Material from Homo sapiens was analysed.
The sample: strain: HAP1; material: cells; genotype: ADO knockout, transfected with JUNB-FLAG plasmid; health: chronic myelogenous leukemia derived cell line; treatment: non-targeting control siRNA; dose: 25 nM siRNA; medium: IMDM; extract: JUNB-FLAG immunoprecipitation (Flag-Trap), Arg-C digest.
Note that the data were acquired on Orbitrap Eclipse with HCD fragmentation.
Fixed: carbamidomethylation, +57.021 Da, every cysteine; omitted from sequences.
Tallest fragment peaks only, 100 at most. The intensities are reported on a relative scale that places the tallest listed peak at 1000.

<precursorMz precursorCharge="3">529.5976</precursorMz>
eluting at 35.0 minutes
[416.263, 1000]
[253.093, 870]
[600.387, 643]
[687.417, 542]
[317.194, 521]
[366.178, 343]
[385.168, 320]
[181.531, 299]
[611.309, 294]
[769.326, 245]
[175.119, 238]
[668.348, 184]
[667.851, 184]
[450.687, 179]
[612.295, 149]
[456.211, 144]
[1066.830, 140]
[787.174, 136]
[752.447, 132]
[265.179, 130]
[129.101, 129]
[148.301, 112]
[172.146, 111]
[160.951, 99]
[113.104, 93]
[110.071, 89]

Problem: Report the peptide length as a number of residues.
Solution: Residue count: 14.

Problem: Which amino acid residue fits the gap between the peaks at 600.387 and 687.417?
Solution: The residue matching the gap of 87.030 is serine (S), residue mass 87.032.

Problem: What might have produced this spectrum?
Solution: DHICKDMSALVAAR (near certain, 99%)

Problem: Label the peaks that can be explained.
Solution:
110.071 → imm(H)
175.119 → y1
253.093 → b2
265.179 → y5²⁺
317.194 → y3
366.178 → b3
385.168 → b6²⁺
416.263 → y4
450.687 → b7²⁺
600.387 → y6
611.309 → y11²⁺
667.851 → y12²⁺
668.348 → y12²⁺+i
687.417 → y7
769.326 → b6